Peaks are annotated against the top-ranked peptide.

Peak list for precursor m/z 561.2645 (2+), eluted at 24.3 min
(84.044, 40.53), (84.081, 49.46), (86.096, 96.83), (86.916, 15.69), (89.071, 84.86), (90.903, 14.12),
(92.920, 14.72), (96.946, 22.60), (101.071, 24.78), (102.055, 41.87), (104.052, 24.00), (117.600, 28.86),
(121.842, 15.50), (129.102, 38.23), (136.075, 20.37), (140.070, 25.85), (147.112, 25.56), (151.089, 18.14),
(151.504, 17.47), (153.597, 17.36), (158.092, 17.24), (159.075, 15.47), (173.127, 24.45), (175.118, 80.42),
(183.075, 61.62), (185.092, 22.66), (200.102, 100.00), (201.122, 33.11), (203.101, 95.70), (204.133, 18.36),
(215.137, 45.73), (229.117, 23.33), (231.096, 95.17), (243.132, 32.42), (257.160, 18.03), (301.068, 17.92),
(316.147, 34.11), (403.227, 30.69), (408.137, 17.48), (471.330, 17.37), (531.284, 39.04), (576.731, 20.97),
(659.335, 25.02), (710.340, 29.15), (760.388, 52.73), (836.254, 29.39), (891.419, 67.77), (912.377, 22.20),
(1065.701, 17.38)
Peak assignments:
y1 175.118
y3 403.227
y4 531.284
y5 659.335
y6 760.388
y7 891.419
b2 231.096
y1-NH3 158.092
a2 203.101
imm E-H2O 84.044
imm L/I 86.096
imm Q 101.071
imm E 102.055
imm M 104.052
Peptide: TEMTQQLDR
Certainty: confident
Chemical formula: C44H76N14O18S | Calculated monoisotopic mass: 1120.5183 Da | Mass error: -3.4 ppm | Intensity explained: 42% | Bond coverage: 6 of 8 | Protein match: RNA polymerase sigma factor (rpoD, A0A0K2G796) | Organism: Nitrospira moscoviensis | Observed mass: 1120.514 Da | Residues the ladder does not order: T1-E2, L7-D8

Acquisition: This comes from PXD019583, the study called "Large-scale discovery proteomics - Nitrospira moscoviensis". This sample is of Nitrospira moscoviensis origin. Recorded for this sample: run type: fraction series; strain: M-1; genome: NZ_CP011801.1; material: cells; medium: NOB mineral salts medium with nitrite; setting: membrane bioreactor, steady state; extract: soluble protein fraction, high pH reversed-phase fractionated; fraction: high pH fraction 1. Protease: trypsin. Mass spectrometer used: Q Exactive.